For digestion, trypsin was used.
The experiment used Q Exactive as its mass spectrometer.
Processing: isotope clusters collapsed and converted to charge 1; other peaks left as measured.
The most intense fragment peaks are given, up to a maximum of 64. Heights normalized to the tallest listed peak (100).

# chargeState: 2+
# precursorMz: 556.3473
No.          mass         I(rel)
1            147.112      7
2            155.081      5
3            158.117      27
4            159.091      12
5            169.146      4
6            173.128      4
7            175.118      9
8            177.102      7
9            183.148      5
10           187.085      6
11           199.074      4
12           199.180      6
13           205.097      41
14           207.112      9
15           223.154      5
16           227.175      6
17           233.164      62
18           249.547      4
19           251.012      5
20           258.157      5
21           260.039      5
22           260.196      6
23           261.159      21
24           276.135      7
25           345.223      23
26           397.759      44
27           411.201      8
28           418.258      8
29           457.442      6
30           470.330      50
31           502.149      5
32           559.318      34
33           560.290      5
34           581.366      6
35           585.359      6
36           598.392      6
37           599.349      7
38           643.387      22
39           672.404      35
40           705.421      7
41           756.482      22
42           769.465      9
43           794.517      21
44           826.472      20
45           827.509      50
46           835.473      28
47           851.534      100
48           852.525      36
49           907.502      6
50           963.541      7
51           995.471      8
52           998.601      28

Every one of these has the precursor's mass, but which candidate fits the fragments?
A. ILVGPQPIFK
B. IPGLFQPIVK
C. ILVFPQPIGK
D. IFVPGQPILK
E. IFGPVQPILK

E - IFGPVQPILK.

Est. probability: 99%
Ion assignments:
mz,ion
851.534,y(8)
233.164,a(2)
470.330,y(4)
397.759,y(7)++
205.097,internal-FG
998.601,y(9)
835.473,b(8)-NH3
794.517,y(7)
261.159,b(2)
177.102,internal-FG-CO
147.112,y(1)
598.392,y(5)
199.180,internal-IL-CO
260.196,y(2)
581.366,y(5)-NH3
227.175,internal-IL
155.081,internal-GP